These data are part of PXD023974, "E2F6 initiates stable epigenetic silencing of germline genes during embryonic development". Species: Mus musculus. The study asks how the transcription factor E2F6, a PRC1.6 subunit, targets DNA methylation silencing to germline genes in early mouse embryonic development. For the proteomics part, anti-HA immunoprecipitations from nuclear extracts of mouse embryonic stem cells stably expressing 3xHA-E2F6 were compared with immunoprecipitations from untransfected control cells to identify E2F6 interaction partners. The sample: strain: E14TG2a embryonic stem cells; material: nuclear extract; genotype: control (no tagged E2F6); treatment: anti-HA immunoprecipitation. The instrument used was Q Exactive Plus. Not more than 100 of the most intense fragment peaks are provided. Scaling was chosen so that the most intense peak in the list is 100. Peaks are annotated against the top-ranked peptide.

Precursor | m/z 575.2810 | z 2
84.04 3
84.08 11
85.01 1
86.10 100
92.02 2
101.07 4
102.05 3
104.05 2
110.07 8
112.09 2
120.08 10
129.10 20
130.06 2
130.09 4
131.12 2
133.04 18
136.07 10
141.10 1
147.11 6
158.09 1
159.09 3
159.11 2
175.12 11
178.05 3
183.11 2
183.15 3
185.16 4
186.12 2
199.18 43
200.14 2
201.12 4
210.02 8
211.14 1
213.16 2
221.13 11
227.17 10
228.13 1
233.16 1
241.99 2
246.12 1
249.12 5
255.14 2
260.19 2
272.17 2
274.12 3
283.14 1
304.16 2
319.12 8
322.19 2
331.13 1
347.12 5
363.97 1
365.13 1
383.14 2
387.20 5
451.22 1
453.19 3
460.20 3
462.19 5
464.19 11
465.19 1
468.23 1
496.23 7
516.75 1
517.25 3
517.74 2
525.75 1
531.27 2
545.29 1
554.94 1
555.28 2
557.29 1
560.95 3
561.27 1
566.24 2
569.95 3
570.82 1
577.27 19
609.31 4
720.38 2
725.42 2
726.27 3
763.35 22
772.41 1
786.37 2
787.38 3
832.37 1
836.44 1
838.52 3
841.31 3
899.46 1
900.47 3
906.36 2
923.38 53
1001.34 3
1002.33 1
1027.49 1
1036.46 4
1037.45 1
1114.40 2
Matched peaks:
m/z 175.12: y1
m/z 304.16: y2
m/z 464.19: y3
m/z 577.27: y4
m/z 763.35: y5
m/z 923.38: y6
m/z 462.19: y6^2
m/z 1036.46: y7
m/z 227.17: b2
m/z 387.20: b3
m/z 158.09: y1-17
m/z 906.36: y6-17
m/z 453.19: y6-18^2
m/z 199.18: a2
m/z 246.12: int IC[+57.0215]-28
m/z 274.12: int IC[+57.0215]
m/z 319.12: int C[+57.0215]W-28
m/z 347.12: int C[+57.0215]W
m/z 460.20: int IC[+57.0215]W
m/z 84.04: immonium E-18
m/z 86.10: immonium L/I
m/z 102.05: immonium E
m/z 112.09: immonium R-17
m/z 133.04: immonium C(cam)
m/z 159.09: immonium W
m/z 465.19: y3 isotope
m/z 1037.45: y7 isotope
Sequence: LIC[+57.0215]WLC[+57.0215]ER
Probability correct: 0.99
Chemical formula: C50H80N14O13S2
Monoisotopic mass: 1148.5471 Da
Share of listed intensity explained: 61%
Backbone bonds with an ion: 7 of 7
Neutral mass: 1148.547 Da
Residues the ladder does not order: none